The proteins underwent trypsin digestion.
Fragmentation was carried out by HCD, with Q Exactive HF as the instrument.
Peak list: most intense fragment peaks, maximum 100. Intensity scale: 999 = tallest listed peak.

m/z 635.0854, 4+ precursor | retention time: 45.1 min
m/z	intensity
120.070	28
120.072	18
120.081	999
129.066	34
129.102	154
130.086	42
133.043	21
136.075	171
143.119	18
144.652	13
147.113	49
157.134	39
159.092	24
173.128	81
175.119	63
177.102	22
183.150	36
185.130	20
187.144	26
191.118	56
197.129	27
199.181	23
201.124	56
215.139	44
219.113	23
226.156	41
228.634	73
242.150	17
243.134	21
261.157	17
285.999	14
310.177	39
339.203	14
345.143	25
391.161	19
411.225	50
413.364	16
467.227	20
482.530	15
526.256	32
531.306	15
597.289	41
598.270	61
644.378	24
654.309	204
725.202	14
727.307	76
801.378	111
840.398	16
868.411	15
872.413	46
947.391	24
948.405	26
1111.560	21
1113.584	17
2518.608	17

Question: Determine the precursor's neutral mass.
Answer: First m/z − 1.00728, then × 4: 2536.312 Da.

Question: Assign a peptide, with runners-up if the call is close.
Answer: {"KPTFGIC[Carbamidomethyl]LGHQLLSLAFGADTYK": "confident, 99%"}

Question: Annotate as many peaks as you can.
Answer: imm. F = 120.081, int. GA = 129.066, y1-H2O = 129.102, y1-NH3 = 130.086, imm. C(cam) = 133.043, imm. Y = 136.075, y1 = 147.113, int. LA-CO = 157.134, int. LS-CO = 173.128, int. LA = 185.130, int. AF-CO = 191.118, int. LS = 201.124, int. AF = 219.113, b2 = 226.156, b4-H2O++ = 228.634, int. QL = 242.150, y2 = 310.177, int. GADT = 345.143, int. FGAD = 391.161, y3 = 411.225, y4 = 526.256, y5 = 597.289, b6 = 644.378, y6 = 654.309, y7 = 801.378, y8 = 872.413

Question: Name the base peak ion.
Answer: The annotation at m/z 120.081 is imm. F, which stands for the immonium ion of phenylalanine.

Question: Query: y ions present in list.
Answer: y1, y2, y3, y4, y5, y6, y7 and y8.

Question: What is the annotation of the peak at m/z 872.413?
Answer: m/z 872.413 represents y8, namely the last 8 residues (AFGADTYK), charge 1+.